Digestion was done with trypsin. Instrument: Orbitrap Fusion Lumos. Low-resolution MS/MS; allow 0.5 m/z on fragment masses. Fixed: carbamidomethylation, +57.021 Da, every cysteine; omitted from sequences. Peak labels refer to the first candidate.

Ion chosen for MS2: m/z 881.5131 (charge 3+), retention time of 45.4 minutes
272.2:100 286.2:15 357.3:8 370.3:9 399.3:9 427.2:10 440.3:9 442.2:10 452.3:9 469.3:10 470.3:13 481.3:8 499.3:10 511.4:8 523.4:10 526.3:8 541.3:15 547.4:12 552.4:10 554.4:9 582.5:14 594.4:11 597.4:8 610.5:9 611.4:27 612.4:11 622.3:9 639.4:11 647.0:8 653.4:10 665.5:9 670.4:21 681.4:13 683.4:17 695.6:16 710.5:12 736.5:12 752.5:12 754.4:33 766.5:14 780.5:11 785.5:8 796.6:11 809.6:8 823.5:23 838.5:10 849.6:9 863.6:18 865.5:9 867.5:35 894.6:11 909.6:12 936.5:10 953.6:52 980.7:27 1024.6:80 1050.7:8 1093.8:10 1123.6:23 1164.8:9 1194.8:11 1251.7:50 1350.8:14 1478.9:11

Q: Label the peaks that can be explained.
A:
272.2 → y2+ +PR
670.4 → y6+
785.5 → y7+ +D
953.6 → y9+ +AP
1024.6 → y10+ +A
1123.6 → y11+ +V
1194.8 → y12+ +A
1251.7 → y13+ +G
1350.8 → y14+ +V
1478.9 → y16+ +GA
286.2 → b3+ +TAL
399.3 → b4+ +L
470.3 → b5+ +A
541.3 → b6+ +A
683.4 → b8+ +AA
754.4 → b9+ +A
867.5 → b10+ +L
1093.8 → b12+ +LL
1164.8 → b13+ +A
611.4 → b14++ +G
647.0 → b15++ +A
653.4 → y6-NH3+
865.5 → y8-NH3+
766.5 → y17-H2O++
452.3 → b5-H2O+
523.4 → b6-H2O+
594.4 → b7-H2O+
665.5 → b8-H2O+
736.5 → b9-H2O+
849.6 → b10-H2O+
980.7 → y21++ or b11+

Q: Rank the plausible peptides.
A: TALLAAAAALLLAGAVGAVAAPDAIVDPR (0.99)

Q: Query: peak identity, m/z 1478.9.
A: Ion y16+ is the peak at m/z 1478.9: the last 16 residues (GAVGAVAAPDAIVDPR), charge 1+.

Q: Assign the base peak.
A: It is y2+ at m/z 272.2: the last 2 residues (PR), charge 1+.